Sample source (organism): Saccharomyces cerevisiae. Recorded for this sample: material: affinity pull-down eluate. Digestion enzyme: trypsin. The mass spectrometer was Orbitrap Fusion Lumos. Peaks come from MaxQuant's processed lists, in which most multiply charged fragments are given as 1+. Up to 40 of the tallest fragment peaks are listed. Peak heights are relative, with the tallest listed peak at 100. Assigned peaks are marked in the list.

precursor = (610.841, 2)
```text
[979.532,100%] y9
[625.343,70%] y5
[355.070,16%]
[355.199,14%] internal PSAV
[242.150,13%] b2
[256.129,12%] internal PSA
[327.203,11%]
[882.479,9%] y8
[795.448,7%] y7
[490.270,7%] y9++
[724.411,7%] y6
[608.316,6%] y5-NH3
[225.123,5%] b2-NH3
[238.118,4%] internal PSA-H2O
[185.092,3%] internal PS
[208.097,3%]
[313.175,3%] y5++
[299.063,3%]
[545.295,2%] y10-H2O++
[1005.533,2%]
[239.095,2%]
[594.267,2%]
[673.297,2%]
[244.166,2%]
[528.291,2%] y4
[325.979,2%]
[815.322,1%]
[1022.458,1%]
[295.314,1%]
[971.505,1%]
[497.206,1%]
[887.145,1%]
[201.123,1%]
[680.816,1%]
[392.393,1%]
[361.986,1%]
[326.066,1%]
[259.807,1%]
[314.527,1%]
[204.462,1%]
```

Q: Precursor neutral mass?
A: From (m/z − 1.00728) × 2 we get 1219.667 Da.

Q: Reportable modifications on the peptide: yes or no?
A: No, nothing to report.

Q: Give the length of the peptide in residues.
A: 11 residues in total.

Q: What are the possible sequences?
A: IQPSAVPPQQR - 99%